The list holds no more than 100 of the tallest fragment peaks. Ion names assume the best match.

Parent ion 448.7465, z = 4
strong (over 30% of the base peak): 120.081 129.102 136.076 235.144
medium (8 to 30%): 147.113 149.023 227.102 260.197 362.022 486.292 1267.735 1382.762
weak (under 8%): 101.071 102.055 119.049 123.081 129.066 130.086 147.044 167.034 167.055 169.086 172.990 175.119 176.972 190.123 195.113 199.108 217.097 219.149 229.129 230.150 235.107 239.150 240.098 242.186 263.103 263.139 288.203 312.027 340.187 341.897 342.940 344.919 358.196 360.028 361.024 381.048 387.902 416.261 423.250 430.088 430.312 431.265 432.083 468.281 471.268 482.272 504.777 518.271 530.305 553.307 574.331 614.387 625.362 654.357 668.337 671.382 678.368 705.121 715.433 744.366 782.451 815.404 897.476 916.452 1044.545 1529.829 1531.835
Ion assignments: 147.113 (y1), 260.197 (y2), 486.292 (y4), 614.387 (y5), 715.433 (y6), 239.150 (y6(3+)), 1267.735 (y11), 423.250 (y11(3+)), 1382.762 (y12), 1529.829 (y13), 263.139 (b2), 129.102 (y1-H2O), 130.086 (y1-NH3), 242.186 (y2-H2O), 468.281 (y4-H2O), 625.362 (y11-H2O(2+)), 235.144 (a2), 199.108 (internal PE-CO), 227.102 (internal PE), 230.150 (internal TK), 235.107 (internal FD-CO), 263.103 (internal FD), 340.187 (internal PEI), 482.272 (internal VRPE), 518.271 (internal FDVR), 102.055 (E immonium), 120.081 (F immonium), 136.076 (Y immonium)
Interpretation: YVFDVRPEATKPEIK
ID confidence: 99%
Chemical formula: C83H130N20O24
Measured neutral mass: 1790.957 Da
Order taken from the database: Y1-V2, V5-A9, P12-E13

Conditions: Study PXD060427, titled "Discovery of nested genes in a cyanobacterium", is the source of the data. Derived from Synechocystis sp. PCC 6803. Sample conditions: strain: PCC 6803 wild type; material: cells; genotype: wild type carrying rhamnose-inducible FLAG-tagged protein plasmid; medium: CD medium, high-density cultivation; time: 24 h after rhamnose induction; extract: anti-FLAG co-immunoprecipitation eluate. Digestion protease: trypsin. The instrument was Q Exactive HF. Fragment peaks have been charge-reduced to 1+ wherever their charge could be determined.